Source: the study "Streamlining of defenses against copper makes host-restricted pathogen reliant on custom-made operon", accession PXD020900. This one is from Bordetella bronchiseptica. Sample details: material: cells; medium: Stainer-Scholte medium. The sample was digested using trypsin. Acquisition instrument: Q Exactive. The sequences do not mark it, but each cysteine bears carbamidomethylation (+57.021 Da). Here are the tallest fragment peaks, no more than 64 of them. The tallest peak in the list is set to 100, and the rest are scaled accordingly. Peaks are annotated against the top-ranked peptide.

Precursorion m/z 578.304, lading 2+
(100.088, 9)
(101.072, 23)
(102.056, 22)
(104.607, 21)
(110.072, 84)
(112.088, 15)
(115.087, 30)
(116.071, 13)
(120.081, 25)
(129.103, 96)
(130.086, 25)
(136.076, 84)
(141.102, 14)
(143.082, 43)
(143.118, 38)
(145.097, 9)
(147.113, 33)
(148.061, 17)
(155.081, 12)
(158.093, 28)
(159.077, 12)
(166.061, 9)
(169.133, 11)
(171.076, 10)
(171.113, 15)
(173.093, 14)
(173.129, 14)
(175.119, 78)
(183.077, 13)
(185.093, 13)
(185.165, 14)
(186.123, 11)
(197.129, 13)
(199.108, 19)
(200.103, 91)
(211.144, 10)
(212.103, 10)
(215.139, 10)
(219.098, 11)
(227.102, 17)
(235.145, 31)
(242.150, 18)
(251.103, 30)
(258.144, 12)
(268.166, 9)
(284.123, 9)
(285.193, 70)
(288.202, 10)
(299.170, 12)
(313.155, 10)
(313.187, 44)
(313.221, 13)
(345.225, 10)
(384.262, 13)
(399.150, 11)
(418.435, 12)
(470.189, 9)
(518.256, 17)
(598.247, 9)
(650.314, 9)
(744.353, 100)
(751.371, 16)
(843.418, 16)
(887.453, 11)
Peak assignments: {"744.353": "y(7)+", "129.103": "y(1)-H2O+", "200.103": "b(3)+", "285.193": "a(4)+", "313.187": "b(4)+", "143.082": "b(2)+", "147.113": "y(1)+", "115.087": "a(2)+", "130.086": "y(1)-NH3+", "101.072": "imm Q", "102.056": "imm E", "242.150": "internal AGL", "518.256": "y(5)+", "843.418": "y(8)+", "258.144": "y(2)-NH3+", "399.150": "internal PEGD", "284.123": "internal PEG", "470.189": "internal PEGDA", "598.247": "internal PEGDAQ"}
Best hit: AAGLVPEGDAQK
Confidence: 99%
PTMs: none | Bond coverage: 6 of 11 | Neutral mass: 1154.593 Da